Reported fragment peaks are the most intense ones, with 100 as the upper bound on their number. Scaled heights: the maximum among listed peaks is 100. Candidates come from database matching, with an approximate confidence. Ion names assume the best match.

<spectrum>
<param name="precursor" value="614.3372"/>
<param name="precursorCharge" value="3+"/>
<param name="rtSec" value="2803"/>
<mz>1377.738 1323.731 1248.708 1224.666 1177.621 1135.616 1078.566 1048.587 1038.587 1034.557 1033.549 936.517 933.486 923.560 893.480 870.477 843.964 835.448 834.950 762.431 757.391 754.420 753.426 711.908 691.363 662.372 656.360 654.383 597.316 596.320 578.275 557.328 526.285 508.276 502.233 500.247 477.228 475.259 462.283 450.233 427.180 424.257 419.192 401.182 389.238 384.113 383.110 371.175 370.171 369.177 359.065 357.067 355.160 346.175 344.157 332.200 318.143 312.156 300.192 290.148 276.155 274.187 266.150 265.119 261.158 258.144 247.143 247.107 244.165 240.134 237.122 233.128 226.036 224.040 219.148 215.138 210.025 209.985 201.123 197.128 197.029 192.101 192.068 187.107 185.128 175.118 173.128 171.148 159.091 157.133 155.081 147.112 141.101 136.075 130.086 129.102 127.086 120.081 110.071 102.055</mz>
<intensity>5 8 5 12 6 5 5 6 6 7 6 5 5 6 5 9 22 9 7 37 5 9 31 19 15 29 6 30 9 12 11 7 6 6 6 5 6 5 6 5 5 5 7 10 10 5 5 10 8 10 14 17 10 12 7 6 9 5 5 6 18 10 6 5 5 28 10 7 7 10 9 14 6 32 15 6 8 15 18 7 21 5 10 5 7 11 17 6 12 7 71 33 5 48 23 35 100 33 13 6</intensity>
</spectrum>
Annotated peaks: 102.055 -> immonium E | 127.086 -> a2 | 129.102 -> y1-H2O | 130.086 -> y1-NH3 | 136.075 -> immonium Y | 147.112 -> y1 | 155.081 -> b2 | 157.133 -> int AL-CO | 159.091 -> immonium W | 173.128 -> int TV-CO | 185.128 -> int AL | 201.123 -> int TV | 237.122 -> int YT-CO | 247.107 -> int YT-H2O | 258.144 -> y2-H2O | 265.119 -> int YT | 266.150 -> int PPA | 276.155 -> y2 | 290.148 -> a3 | 300.192 -> int TVV | 318.143 -> b3 | 389.238 -> y3 | 401.182 -> b4-H2O | 419.192 -> b4 | 462.283 -> y8++ | 500.247 -> b5-H2O | 508.276 -> int PPALE | 557.328 -> y5 | 654.383 -> y6 | 662.372 -> y11++ | 691.363 -> b12++ | 711.908 -> y12++ | 753.426 -> y13-H2O++ | 762.431 -> y13++ | 834.950 -> y14-H2O++ | 835.448 -> y14-NH3++ | 843.964 -> y14++ | 923.560 -> y8 | 1038.587 -> y9 | 1224.666 -> y10 | 1323.731 -> y11
Top candidate: GPYTVVWDRLPPALEK
How sure: 0.99
Runners-up: none
Modified residues: none | Calculated mass: 1839.9883 Da | Cleavages seen: 13 of 15 | Measured neutral mass: 1839.990 Da

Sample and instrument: Proteolysis: trypsin. Tandem mass spectra were obtained on Q Exactive HF.